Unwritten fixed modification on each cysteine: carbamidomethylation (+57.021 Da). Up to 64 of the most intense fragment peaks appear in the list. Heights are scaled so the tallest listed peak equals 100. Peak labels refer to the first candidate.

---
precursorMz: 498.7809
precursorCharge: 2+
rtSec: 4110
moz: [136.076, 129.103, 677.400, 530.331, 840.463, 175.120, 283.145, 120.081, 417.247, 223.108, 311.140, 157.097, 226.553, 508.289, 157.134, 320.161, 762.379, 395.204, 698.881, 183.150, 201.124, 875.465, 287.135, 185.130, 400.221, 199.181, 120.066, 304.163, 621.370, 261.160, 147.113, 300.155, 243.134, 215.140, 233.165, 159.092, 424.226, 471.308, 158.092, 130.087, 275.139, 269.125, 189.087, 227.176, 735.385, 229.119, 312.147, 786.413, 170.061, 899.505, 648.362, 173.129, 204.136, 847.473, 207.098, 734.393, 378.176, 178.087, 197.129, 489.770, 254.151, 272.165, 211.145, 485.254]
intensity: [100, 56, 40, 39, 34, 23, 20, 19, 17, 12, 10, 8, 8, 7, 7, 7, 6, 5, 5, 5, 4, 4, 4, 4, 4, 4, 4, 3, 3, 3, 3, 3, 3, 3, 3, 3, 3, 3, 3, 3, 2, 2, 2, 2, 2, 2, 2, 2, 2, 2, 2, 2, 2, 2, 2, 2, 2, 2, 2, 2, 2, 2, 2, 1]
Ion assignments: y1 +R = 175.120 | y2 +E = 304.163 | y3 +I = 417.247 | y4 +I = 530.331 | y5 +F = 677.400 | y6 +Y = 840.463 | b2 +GV = 157.097 | b3 +Y = 320.161 | y1-NH3 = 158.092 | y2-NH3 = 287.135 | y3-NH3 = 400.221 | a2 = 129.103 | precursor-H2O^2 = 489.770 | internal II-CO = 199.181 | internal IE-CO = 215.140 | internal II = 227.176 | internal FI-CO = 233.165 | internal IE = 243.134 | internal FI = 261.160 | internal YF-CO = 283.145 | internal YF = 311.140 | internal YFI = 424.226 | imm. F = 120.081 | imm. Y = 136.076
What it could be:
  GVYFIIER (confidence 0.99)
Precursor mass error: +3.2 ppm; Explained intensity: 76%; Cleavages seen: 6 of 7; Observed mass: 995.547 Da
Likely also present: VTERFELIIYGR (3+, m/z 499.28): b2 = 201.124 | y3 = 395.204 | y4 = 508.289 | y5 = 621.370 | b6 = 762.379 | b7 = 875.465

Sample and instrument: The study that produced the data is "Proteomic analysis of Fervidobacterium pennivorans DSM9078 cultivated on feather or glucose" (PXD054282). The sample material stems from Fervidobacterium pennivorans DSM 9078. Recorded for this sample: strain: DSM 9078; genome: CP003260. The proteins underwent trypsin digestion. These spectra were measured on Orbitrap Exploris 480.